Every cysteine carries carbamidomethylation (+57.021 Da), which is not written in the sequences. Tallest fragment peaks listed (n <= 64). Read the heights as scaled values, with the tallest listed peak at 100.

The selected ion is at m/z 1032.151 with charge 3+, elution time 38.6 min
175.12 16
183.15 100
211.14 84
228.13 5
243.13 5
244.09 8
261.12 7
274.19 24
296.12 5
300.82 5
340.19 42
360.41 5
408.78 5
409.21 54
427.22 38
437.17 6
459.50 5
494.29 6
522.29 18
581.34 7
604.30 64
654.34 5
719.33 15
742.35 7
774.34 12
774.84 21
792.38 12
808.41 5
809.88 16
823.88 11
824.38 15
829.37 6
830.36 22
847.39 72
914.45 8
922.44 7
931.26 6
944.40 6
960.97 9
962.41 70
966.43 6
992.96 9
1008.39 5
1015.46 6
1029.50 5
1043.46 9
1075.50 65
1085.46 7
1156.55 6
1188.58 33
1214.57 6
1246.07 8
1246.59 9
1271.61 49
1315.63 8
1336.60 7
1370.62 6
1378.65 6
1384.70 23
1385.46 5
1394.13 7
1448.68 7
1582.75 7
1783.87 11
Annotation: no assignments
Peptide call: no confident match
Measured neutral mass: 3093.431 Da

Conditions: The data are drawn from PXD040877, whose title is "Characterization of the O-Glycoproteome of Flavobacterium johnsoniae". Species: Flavobacterium johnsoniae UW101. The digest was prepared with trypsin. Acquired on Orbitrap Fusion Lumos.